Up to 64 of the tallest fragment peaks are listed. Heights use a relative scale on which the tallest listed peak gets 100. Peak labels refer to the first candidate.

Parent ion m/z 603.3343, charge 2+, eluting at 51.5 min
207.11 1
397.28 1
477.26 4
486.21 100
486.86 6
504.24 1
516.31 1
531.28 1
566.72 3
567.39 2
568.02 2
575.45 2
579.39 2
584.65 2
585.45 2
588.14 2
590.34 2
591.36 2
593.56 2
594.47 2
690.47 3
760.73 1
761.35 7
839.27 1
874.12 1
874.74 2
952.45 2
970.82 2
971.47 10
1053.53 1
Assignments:
- 575.45: y5
- 690.47: y6 +D
- 761.35: y7 +A
- 971.47: y9 +PL
- 486.21: y9++
- 594.47: p-H2O++
First choice: AYPLADAHLTK(+6.02) (secure, 99%)
Modified residues: a heavy SILAC label on K11; Precursor mass error: -0.6 ppm; Matched intensity: 74%; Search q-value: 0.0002; Source protein: NHP2-like protein 1 (Snu13, Q9D0T1); Residues: 10-20

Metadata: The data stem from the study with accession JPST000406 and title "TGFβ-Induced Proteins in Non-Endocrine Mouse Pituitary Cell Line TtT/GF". The origin of the sample is Mus musculus. Recorded for this sample: strain: TtT/GF; material: cultured cells; silac mix: vehicle (light) and TGFβ (heavy); fraction: fraction 16. The enzyme used for digestion was trypsin. The measurements were made on LTQ Orbitrap. Fragment masses are of low resolution, good to about 0.5 m/z.